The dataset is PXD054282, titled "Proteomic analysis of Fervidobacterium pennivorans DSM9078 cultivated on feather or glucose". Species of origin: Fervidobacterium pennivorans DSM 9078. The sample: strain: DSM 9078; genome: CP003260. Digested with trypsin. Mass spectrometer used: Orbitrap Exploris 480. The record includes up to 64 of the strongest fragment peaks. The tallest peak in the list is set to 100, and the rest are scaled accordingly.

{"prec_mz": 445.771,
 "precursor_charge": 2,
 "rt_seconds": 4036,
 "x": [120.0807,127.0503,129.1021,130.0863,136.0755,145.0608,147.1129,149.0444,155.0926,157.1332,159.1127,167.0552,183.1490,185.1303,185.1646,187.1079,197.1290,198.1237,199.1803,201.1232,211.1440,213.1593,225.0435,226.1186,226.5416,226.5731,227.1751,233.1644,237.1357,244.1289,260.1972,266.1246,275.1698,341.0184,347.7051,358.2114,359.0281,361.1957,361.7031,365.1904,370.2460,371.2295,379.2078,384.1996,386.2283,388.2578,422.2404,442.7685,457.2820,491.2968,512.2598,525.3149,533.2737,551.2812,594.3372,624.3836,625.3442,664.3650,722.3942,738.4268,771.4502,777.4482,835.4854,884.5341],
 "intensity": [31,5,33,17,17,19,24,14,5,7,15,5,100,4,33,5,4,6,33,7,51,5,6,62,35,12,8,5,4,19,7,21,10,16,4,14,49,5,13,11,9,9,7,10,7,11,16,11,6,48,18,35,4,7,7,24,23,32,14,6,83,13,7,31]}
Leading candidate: LLLEFGAK
Posterior probability: 99%
Close rivals: none found
Mods: none
Molecular formula: C43H71N9O11
Calculated mass: 889.5273 Da
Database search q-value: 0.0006
Neutral mass: 889.527 Da
Stretches of unproven order: G6-A7
Ion assignments: [(199.1803, "a2"), (129.1021, "y1-H2O"), (664.3650, "y6"), (120.0807, "imm F"), (147.1129, "y1"), (130.0863, "y1-NH3"), (422.2404, "y4"), (777.4482, "y7"), (275.1698, "y3"), (227.1751, "b2"), (201.1232, "y2-NH3"), (551.2812, "y5"), (533.2737, "y5-H2O")]
Another precursor seems to contribute: GSVIPLFVHQIK, charge 3, m/z 446.60; its peaks: b2 145.0608, b3 244.1289, y2 260.1972, y3 388.2578, y4 525.3149, y5 624.3836, y6 771.4502, y7 884.5341